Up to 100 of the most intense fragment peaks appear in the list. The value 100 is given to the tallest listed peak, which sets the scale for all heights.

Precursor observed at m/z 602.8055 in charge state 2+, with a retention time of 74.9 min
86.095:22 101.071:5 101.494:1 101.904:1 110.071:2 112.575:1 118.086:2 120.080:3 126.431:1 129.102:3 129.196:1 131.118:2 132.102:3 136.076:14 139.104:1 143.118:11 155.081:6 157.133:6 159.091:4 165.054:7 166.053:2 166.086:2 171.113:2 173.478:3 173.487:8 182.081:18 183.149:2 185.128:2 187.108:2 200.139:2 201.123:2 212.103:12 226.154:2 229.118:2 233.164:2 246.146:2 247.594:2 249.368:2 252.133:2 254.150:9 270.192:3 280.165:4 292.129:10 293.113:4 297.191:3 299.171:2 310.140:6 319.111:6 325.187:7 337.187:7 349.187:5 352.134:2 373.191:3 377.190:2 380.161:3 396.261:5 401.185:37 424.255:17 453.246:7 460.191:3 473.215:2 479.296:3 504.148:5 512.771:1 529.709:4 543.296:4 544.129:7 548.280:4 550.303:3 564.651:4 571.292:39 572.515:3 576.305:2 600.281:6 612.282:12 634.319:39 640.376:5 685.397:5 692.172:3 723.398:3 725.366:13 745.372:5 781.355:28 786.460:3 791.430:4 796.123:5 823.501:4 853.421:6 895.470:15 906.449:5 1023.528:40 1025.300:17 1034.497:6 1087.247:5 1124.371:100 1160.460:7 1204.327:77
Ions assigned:
ion	m/z
b10+	1023.528
y5+	634.319
b6+	571.292
int(PGVM(+15.99))	401.185
y6+	781.355
immonium L/I	86.095
y1+	182.081
b5+	424.255
b9+	895.470
immonium Y	136.076
int(PGVM(+15.99)PN)	612.282
a2+	143.118
y2-H2O+	292.129
int(PGV)	254.150
int(PNIQ)	453.246
b4+	325.187
y9+	1034.497
y2+	310.140
a5+	396.261
immonium Q	101.071
y2-NH3+	293.113
a6+	543.296
a4+	297.191
b2+	171.113
Interpretation: GLPGVM(+15.99)PNIQY (very high, 99%)
Matched intensity: 45%
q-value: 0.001
Taxon: Homo sapiens
Precursor neutral mass: 1203.596 Da
Order not shown by the fragments: G1-L2, P3-G4, P7-I9

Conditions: The sample originates from Homo sapiens. The sample: run type: fraction series; strain: SK-N-MC expressing HLA-A*02:01; material: cells; health: Ewing sarcoma; treatment: untreated; extract: HLA class I peptides (bb7.2 immunoprecipitation); fraction: 5. No protease digestion was performed before the peptides were measured. Data acquired on Orbitrap Fusion.